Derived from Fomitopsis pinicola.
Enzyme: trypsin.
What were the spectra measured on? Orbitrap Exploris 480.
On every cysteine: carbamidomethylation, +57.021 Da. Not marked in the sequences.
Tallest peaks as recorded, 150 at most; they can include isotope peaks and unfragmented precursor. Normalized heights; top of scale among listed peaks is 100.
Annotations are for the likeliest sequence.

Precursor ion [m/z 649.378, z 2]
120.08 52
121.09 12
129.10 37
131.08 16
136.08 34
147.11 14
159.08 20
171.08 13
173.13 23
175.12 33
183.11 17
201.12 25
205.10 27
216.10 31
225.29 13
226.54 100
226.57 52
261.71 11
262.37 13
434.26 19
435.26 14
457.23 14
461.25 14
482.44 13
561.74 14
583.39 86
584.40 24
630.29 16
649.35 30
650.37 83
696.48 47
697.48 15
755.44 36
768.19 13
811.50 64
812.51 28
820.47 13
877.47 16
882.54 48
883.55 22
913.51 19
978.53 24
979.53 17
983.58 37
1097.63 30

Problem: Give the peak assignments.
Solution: 175.12 [y1], 583.39 [y5], 696.48 [y6], 811.50 [y7], 882.54 [y8], 983.58 [y9], 1097.63 [y10], 201.12 [b2], 183.11 [b2-H2O], 173.13 [a2], 584.40 [y5 isotope], 697.48 [y6 isotope], 812.51 [y7 isotope], 883.55 [y8 isotope]

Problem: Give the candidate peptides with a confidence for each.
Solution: VTNTADIPVVLR (high, 99%)

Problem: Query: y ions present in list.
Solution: y1, y5, y6, y7, y8, y9 and y10.

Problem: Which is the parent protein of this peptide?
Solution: ATPase dynein-related AAA domain-containing protein (DAEQUDRAFT_679169, A0A165L8Z7, Daedalea quercina), residues 1385 to 1396 (shared; other genes: 1).

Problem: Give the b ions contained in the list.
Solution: b2.